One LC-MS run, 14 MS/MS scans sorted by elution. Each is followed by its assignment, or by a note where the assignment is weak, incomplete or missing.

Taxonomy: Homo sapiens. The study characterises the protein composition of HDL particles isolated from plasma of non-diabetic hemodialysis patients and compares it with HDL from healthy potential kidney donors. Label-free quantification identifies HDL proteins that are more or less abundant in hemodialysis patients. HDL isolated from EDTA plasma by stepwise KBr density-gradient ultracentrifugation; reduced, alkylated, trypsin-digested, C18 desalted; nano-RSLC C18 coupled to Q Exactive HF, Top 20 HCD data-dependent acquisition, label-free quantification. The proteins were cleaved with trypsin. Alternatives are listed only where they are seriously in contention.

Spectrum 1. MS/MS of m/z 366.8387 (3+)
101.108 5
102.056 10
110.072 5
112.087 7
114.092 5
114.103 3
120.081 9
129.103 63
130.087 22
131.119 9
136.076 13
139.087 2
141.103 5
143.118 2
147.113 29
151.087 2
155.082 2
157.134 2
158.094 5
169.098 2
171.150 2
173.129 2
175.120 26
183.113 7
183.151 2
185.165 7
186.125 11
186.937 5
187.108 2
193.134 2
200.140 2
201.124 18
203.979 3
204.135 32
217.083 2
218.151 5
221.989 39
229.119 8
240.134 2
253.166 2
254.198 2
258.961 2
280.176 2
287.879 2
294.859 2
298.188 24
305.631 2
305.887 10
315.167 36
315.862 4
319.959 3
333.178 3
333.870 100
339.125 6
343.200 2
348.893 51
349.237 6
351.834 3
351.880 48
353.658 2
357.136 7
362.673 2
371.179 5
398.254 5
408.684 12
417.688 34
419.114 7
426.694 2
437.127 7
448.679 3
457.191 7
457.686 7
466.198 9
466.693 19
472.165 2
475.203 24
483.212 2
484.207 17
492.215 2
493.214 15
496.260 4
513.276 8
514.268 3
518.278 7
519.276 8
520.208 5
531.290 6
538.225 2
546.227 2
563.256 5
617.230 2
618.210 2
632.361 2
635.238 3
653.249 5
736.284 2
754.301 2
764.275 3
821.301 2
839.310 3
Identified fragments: 129.10 -> y1-H2O | 204.14 -> y2 | 147.11 -> y1 | 130.09 -> y1-NH3 | 201.12 -> a2 | 484.21 -> y8-H2O^2 | 493.21 -> y8^2 | 186.13 -> y2-H2O | 102.06 -> immonium E | 229.12 -> b2 | 112.09 -> immonium R-NH3 | 357.14 -> y3 | 339.13 -> y3-H2O | 371.18 -> y6^2 | 101.11 -> immonium K | 426.69 -> y7-H2O^2 | 472.17 -> y4 | 187.11 -> y2-NH3 | 305.63 -> y5-H2O^2
Possible peptides: {"LDELRDEGK and an aluminium ion in place of three protons (+23.958 Da), position not fixed by the fragments": "90%"}
Protein: Albumin (ALB, P02768)

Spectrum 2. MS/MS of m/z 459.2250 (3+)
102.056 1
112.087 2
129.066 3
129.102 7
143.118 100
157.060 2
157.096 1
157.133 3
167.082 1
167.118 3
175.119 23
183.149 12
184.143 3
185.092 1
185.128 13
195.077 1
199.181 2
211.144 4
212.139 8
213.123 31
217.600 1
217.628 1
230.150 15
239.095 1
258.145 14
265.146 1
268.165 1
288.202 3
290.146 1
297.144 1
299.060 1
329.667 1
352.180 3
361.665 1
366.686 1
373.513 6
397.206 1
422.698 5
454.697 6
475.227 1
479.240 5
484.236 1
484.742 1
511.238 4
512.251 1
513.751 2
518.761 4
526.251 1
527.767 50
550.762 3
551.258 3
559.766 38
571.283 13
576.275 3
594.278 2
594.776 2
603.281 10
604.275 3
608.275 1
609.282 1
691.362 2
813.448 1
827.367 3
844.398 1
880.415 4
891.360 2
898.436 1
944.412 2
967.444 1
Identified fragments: nothing assigned
Possible peptides: unassigned

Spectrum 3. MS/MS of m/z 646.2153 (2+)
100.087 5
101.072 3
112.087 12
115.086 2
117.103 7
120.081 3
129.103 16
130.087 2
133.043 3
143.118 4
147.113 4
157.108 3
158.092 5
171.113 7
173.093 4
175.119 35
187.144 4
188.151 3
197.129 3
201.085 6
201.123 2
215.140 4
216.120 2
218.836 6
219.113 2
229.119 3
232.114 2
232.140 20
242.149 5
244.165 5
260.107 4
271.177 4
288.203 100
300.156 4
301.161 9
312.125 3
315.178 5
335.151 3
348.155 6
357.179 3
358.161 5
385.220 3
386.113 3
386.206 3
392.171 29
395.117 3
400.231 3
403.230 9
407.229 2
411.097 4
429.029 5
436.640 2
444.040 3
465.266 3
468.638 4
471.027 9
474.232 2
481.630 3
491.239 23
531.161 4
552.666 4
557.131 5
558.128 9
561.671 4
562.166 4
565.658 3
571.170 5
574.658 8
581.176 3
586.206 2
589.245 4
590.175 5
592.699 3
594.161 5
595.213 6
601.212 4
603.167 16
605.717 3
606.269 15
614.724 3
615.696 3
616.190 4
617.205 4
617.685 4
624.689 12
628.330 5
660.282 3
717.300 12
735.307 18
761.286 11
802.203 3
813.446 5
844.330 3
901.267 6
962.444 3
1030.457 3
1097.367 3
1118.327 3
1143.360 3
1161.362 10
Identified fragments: 175.12 -> y1 | 392.17 -> y3 | 491.24 -> y4 | 232.14 -> y2 | 735.31 -> y6 | 606.27 -> y5 | 717.30 -> y6-H2O | 112.09 -> immonium R-NH3 | 171.11 -> b2 | 158.09 -> y1-NH3 | 242.15 -> b3 | 143.12 -> a2 | 589.25 -> y5-NH3 | 157.11 -> y1-H2O | 444.04 -> internal GAD(fe)M(ox) | 133.04 -> immonium C(cam)
Possible peptides: {"LGADM(ox)EDVC(cam)GR with an iron(III) ion in place of three protons (+52.911 Da) (unlocalised)": "90%"}
Protein: Apolipoprotein E (APOE, P02649)

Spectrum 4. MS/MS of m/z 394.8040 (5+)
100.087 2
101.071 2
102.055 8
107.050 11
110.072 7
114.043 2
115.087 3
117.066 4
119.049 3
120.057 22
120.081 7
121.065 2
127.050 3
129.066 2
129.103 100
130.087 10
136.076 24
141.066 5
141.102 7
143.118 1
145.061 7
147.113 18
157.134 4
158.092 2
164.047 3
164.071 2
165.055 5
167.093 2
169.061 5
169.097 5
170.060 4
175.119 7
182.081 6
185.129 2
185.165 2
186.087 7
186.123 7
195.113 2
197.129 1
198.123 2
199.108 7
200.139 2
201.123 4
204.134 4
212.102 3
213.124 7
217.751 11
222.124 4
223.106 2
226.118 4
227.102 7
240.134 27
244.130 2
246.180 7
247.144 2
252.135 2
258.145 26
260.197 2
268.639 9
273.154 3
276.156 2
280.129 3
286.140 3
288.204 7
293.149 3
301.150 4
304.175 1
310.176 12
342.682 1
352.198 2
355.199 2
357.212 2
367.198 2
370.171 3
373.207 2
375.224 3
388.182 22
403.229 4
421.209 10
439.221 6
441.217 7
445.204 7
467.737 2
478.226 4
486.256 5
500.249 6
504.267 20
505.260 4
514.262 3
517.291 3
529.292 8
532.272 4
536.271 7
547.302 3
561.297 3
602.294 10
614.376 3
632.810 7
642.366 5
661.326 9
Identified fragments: 136.08 -> immonium Y | 388.18 -> b4 | 310.18 -> y2 | 421.21 -> y3-H2O | 268.64 -> y4^2 | 661.33 -> b12^2 | 102.06 -> immonium E | 536.27 -> y4 | 110.07 -> immonium H | 120.08 -> immonium F | 145.06 -> b2 | 441.22 -> b12^3 | 632.81 -> b11^2 | 439.22 -> y3 | 182.08 -> y1 | 117.07 -> a2 | 226.12 -> internal PAG | 301.15 -> internal GKD | 273.15 -> b3 | 293.15 -> y2-NH3 | 370.17 -> b4-H2O | 127.05 -> b2-H2O | 355.20 -> internal PEK | 164.07 -> y1-H2O
Possible peptides: {"SGKDPNH(cam)FRPAGLPEKY": "60%", "SGKD(cam)PNHFRPAGLPEKY": "5%"}
The doubt is over which residue is modified.

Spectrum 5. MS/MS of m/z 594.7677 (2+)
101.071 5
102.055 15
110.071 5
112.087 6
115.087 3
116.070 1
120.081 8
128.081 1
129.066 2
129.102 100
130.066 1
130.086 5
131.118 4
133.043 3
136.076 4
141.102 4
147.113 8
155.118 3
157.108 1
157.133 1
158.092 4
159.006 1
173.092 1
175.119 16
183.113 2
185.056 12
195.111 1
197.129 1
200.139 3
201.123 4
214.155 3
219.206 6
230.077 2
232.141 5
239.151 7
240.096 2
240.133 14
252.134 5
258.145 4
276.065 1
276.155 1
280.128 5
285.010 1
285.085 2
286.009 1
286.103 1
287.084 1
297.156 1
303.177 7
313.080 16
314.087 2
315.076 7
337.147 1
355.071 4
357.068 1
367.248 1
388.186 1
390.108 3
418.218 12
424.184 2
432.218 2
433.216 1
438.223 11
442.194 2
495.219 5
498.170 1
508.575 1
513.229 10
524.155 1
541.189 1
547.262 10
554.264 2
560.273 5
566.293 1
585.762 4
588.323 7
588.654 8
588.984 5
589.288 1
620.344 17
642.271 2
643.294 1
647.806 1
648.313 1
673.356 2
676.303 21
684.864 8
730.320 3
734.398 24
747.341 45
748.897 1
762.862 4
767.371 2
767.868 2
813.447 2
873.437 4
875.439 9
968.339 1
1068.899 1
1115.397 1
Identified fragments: 747.34 -> y6 | 676.30 -> y5 | 175.12 -> y1 | 102.06 -> immonium E | 418.22 -> y3 | 185.06 -> b2 | 438.22 -> y7^2 | 547.26 -> y4 | 513.23 -> b5 | 875.44 -> y7 | 112.09 -> immonium R-NH3 | 495.22 -> b5-H2O | 232.14 -> y2 | 158.09 -> y1-NH3 | 585.76 -> p-H2O^2 | 730.32 -> y6-NH3 | 642.27 -> b6 | 424.18 -> b4-H2O | 442.19 -> b4 | 286.10 -> a3 | 157.11 -> y1-H2O
Possible peptides: {"SN(-nh3)EKAEEWGR": "75%"}

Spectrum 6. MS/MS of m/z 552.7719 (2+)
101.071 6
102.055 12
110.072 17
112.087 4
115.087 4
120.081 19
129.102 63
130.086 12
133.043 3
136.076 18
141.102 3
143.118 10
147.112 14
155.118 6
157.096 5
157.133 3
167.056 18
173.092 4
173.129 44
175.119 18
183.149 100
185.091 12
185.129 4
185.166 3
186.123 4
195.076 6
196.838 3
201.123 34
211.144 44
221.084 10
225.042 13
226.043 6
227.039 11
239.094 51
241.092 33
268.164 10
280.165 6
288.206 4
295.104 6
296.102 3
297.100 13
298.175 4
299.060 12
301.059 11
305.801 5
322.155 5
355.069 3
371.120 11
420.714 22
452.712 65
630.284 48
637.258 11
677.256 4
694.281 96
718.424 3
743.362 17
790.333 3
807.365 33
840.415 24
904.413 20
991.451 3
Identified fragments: 694.28 -> y5 | 452.71 -> y7^2 | 630.28 -> y5-CH4SO | 173.13 -> a2 | 201.12 -> b2 | 807.37 -> y6 | 840.42 -> y7-CH4SO | 420.71 -> y7-CH4SO^2 | 904.41 -> y7 | 175.12 -> y1 | 743.36 -> y6-CH4SO | 102.06 -> immonium E | 637.26 -> y4 | 268.16 -> internal PLG | 280.17 -> b3-H2O | 322.16 -> y2 | 677.26 -> y5-NH3 | 112.09 -> immonium R-NH3 | 298.18 -> b3 | 790.33 -> y6-NH3 | 991.45 -> y8
Possible peptides: {"LSPLGE(cam)EM(ox)R": "40%", "LSPLGEE(cam)M(ox)R": "30%"}
The doubt is over which residue is modified.

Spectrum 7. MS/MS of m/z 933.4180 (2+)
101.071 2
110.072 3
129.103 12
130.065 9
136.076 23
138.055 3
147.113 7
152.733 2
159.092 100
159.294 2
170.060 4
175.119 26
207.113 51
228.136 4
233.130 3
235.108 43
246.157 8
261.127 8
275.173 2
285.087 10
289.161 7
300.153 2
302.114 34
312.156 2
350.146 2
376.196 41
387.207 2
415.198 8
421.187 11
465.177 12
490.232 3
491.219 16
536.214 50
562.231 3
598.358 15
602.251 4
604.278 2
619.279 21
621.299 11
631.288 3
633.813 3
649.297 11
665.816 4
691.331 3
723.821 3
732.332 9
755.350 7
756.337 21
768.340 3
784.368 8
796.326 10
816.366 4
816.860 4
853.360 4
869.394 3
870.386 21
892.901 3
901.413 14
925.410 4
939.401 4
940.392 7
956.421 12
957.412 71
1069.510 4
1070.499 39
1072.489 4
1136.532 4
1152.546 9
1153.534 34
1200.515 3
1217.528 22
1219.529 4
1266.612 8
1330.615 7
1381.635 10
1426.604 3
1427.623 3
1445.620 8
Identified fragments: 159.09 -> immonium W | 957.41 -> y8 | 207.11 -> a2 | 536.21 -> b4 | 235.11 -> b2 | 376.20 -> y3 | 1070.50 -> y9 | 302.11 -> internal WD | 1153.53 -> y10-CH4SO | 175.12 -> y1 | 136.08 -> immonium Y | 1217.53 -> y10 | 756.34 -> y6 | 619.28 -> y5 | 870.39 -> y7 | 491.22 -> y4 | 901.41 -> p-CH4SO^2 | 465.18 -> internal YWD | 421.19 -> b3 | 649.30 -> b5 | 621.30 -> a5 | 796.33 -> b6 | 1381.64 -> y12-CH4SO | 732.33 -> b6-CH4SO | 415.20 -> internal WDI | 784.37 -> y13-CH4SO^2 | 261.13 -> internal IM(ox) | 1266.61 -> y11-CH4SO | 940.39 -> y8-NH3 | 1330.62 -> y11 | 289.16 -> y2 | 602.25 -> y5-NH3 | 939.40 -> y8-H2O | 665.82 -> y11^2 | 816.37 -> y13^2 | 853.36 -> y7-NH3 | 631.29 -> b5-H2O | 562.23 -> internal WDIM(ox) | 110.07 -> immonium H | 633.81 -> y11-CH4SO^2 | 1427.62 -> y12-H2O | 233.13 -> internal IM(ox)-CO | 768.34 -> a6 | 1200.52 -> y10-NH3 | 101.07 -> immonium Q
Possible peptides: {"AYWDIM(ox)ISNHQN(deam)SNR": "98%"}
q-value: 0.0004
Protein: Serum amyloid A-4 protein (SAA4, P35542)

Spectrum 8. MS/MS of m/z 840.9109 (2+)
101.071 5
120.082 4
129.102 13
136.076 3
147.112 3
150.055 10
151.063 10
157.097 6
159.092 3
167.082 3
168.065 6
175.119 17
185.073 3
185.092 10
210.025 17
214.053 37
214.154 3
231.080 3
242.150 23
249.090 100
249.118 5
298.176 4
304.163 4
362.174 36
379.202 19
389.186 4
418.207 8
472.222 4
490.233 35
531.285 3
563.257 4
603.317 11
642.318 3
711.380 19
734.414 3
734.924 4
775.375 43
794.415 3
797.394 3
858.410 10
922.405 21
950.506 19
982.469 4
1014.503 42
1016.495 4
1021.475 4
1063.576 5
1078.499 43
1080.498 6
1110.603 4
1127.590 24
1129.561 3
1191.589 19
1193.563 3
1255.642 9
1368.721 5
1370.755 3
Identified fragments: 249.09 -> b2 | 1078.50 -> y9 | 362.17 -> b3 | 490.23 -> b4 | 242.15 -> internal LQ | 922.41 -> y7 | 1191.59 -> y10 | 175.12 -> y1 | 129.10 -> internal GV-CO | 603.32 -> b5 | 185.09 -> b2-CH4SO | 418.21 -> y3 | 157.10 -> internal GV | 101.07 -> immonium Q | 304.16 -> y2 | 1021.48 -> y8 | 472.22 -> b4-H2O | 298.18 -> b3-CH4SO | 389.19 -> internal M(ox)LQ | 531.29 -> y4 | 642.32 -> b6-H2O | 231.08 -> b2-H2O | 214.15 -> internal LQ-CO
Possible peptides: {"TM(ox)LQIGVM(diox)PMLNER": "60%", "TM(ox)LQIGVMPM(diox)LNER": "30%"}
The doubt is over which residue is modified.
Protein: Phospholipid transfer protein (PLTP, P55058)

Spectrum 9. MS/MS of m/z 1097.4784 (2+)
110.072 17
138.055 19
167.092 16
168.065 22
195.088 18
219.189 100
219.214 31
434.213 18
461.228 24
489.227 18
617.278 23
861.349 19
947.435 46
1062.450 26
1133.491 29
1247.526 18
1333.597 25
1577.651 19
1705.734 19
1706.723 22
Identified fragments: 947.44 -> y8 | 1133.49 -> y10 | 1062.45 -> y9 | 1333.60 -> y12 | 461.23 -> a4 | 617.28 -> b6 | 1706.72 -> y16 iso1 | 861.35 -> b8 | 1705.73 -> y16 | 195.09 -> internal GH | 489.23 -> b4 | 1247.53 -> b12 | 434.21 -> y3 | 110.07 -> immonium H | 167.09 -> internal GH-CO
Possible peptides: {"FFGHGAEDSLADQAANEW(ox)GR": "40%"}

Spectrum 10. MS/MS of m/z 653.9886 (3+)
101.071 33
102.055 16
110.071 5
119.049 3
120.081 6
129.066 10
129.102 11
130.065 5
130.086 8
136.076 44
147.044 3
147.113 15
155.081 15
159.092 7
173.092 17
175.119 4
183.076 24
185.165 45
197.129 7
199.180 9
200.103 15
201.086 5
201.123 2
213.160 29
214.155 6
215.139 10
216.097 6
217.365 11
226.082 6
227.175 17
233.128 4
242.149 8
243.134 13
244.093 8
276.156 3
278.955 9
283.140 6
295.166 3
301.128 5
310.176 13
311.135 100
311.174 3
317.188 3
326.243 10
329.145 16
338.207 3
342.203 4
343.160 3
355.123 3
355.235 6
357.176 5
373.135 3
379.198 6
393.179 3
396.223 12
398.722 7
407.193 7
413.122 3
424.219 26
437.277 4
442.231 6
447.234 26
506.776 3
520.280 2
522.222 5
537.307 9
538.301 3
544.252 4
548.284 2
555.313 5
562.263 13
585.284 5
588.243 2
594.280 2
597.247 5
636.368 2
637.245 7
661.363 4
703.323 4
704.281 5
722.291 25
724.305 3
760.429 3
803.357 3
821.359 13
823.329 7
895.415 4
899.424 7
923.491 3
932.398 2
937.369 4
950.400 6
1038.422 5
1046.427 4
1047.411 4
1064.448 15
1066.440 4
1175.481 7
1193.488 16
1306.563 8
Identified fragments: 311.14 -> b3-H2O | 185.17 -> internal LV-CO | 136.08 -> immonium Y | 101.07 -> immonium Q | 213.16 -> internal LV | 424.22 -> b4-H2O | 447.23 -> y3 | 722.29 -> y5 | 183.08 -> b2-H2O | 173.09 -> a2 | 227.18 -> internal LL | 102.06 -> a1 | 329.15 -> b3 | 1193.49 -> y9 | 200.10 -> internal AQ | 1064.45 -> y8 | 147.11 -> y1 | 562.26 -> y4 | 821.36 -> y6 | 243.13 -> internal IE | 310.18 -> y2 | 129.10 -> y1-H2O | 326.24 -> internal LLV | 215.14 -> internal IE-CO | 199.18 -> internal LL-CO | 537.31 -> b5-H2O | 1306.56 -> y10 | 244.09 -> internal EN | 242.15 -> internal QL | 130.09 -> y1-NH3 | 1175.48 -> y9-H2O | 216.10 -> internal EN-CO | 950.40 -> y7 | 442.23 -> b4 | 226.08 -> internal EN-H2O | 214.16 -> internal QL-CO | 355.24 -> internal QLL | 597.25 -> y9^2 | 357.18 -> internal IEN | 201.09 -> b2 | 110.07 -> immonium H | 555.31 -> b5 | 301.13 -> internal HY | 1047.41 -> y8-NH3 | 342.20 -> internal VIE | 544.25 -> y4-H2O | 703.32 -> y11^2 | 1046.43 -> y8-H2O | 373.14 -> internal ENE | 413.12 -> internal C(cam)N(deam)H | 355.12 -> internal ENE-H2O | 343.16 -> internal NEV | 636.37 -> b6-H2O | 588.24 -> y9-H2O^2 | 932.40 -> y7-H2O
Possible peptides: {"EAQLLVIENEVC(cam)N(deam)HYK": "99%"}
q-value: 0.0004
Protein: Apolipoprotein(a) (LPA, P08519)

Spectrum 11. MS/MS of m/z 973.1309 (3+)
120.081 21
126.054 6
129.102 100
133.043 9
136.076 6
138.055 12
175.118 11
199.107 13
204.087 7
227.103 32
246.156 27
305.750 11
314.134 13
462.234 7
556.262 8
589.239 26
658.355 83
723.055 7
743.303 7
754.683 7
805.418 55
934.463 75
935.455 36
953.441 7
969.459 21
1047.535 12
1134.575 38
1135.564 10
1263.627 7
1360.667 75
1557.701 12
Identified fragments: 658.36 -> y6 | 1360.67 -> y12 | 934.46 -> y8 | 805.42 -> y7 | 1134.58 -> y10 | 227.10 -> internal PE | 246.16 -> y2 | 120.08 -> immonium F | 969.46 -> b8 | 314.13 -> internal PES | 199.11 -> internal PE-CO | 1557.70 -> b13 | 1047.54 -> y9 | 175.12 -> y1 | 133.04 -> a1 | 556.26 -> internal PESIE | 743.30 -> b6 | 1263.63 -> y11 | 462.23 -> y4
Possible peptides: {"C(cam)DLKEN(-nh3)LLKDNC(cam)APESIEFPVSEAR": "65%"}

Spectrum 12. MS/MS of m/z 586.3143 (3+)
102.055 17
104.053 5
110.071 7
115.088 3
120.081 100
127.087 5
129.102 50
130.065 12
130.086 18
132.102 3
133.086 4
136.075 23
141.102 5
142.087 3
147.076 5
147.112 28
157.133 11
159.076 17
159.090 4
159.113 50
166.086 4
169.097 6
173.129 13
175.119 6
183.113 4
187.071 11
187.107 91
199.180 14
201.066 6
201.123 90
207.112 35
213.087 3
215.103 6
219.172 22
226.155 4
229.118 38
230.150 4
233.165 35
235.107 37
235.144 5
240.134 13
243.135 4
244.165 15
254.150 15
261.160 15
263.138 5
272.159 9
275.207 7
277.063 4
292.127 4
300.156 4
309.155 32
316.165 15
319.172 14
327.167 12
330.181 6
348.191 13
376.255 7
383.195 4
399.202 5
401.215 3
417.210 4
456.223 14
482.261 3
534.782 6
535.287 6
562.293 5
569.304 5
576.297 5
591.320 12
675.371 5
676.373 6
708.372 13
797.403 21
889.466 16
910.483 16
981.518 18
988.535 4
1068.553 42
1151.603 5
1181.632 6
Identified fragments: 120.08 -> immonium F | 201.12 -> y2-NH3 | 129.10 -> y1-H2O | 159.11 -> y3^2 | 1068.55 -> y9 | 147.11 -> y1 | 136.08 -> immonium Y | 797.40 -> b14-NH3^2 | 130.09 -> y1-NH3 | 102.06 -> immonium E | 348.19 -> b3 | 591.32 -> y10^2 | 157.13 -> a2 | 535.29 -> y9^2 iso1 | 534.78 -> y9^2 | 330.18 -> b3-H2O | 1181.63 -> y10 | 104.05 -> immonium M | 576.30 -> b5 | 562.29 -> y5-NH3 | 383.20 -> y7^2
Possible peptides: {"AIYEVLFREGVM(diox)VAK": "35%"}

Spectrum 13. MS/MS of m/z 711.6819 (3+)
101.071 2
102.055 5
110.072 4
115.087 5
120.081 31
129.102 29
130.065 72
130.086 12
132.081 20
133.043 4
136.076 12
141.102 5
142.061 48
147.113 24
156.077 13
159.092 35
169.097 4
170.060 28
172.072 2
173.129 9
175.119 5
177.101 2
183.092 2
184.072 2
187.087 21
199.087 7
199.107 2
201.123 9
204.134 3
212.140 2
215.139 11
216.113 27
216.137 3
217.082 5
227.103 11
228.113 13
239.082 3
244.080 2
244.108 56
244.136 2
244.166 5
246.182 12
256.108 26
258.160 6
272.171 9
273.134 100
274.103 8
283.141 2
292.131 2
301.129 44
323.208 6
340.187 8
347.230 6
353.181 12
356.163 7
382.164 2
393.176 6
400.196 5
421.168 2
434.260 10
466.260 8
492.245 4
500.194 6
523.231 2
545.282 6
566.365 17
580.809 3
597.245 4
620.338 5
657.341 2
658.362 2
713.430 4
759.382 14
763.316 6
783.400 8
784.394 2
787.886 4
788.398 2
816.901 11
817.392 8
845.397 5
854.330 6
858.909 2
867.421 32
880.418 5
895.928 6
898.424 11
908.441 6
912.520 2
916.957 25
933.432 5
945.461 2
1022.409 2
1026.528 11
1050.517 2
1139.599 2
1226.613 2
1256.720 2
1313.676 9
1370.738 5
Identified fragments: 273.13 -> a2 | 301.13 -> b2 | 159.09 -> immonium W | 867.42 -> y15^2 | 120.08 -> immonium F | 129.10 -> y1-H2O | 916.96 -> y16^2 | 147.11 -> y1 | 759.38 -> y13^2 | 136.08 -> immonium Y | 130.09 -> y1-NH3 | 246.18 -> y2 | 816.90 -> y14^2 | 1026.53 -> y8 | 898.42 -> y7 | 434.26 -> y4 | 1313.68 -> y11 | 783.40 -> y6 | 274.10 -> internal TDG | 347.23 -> y3 | 908.44 -> y16-NH3^2 | 400.20 -> b3 | 880.42 -> y7-H2O | 620.34 -> y5 | 421.17 -> internal TDGF | 1139.60 -> y9 | 292.13 -> internal GFS | 858.91 -> y15-NH3^2 | 657.34 -> y11^2
Possible peptides: {"(cam)-GWVTDGFSSLKDYWSTVK": "75%"}

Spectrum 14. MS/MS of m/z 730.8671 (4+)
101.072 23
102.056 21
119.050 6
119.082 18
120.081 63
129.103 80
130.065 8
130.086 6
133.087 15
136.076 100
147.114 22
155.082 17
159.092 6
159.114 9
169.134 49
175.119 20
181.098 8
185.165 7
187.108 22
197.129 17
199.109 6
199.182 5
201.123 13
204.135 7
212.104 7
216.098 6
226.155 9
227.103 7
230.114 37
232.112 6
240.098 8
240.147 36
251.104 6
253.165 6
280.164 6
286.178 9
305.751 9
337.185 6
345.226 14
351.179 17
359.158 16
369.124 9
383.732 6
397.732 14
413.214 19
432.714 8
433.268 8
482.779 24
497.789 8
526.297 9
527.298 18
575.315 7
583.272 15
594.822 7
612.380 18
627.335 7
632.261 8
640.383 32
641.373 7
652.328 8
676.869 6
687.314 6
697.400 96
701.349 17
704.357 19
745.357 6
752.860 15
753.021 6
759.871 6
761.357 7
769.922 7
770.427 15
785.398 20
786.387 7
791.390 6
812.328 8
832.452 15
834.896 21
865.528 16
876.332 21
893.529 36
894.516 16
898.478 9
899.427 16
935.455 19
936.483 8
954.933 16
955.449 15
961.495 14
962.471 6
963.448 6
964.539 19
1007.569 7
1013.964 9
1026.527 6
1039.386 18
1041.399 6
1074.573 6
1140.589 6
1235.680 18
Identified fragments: nothing assigned
Possible peptides: unknown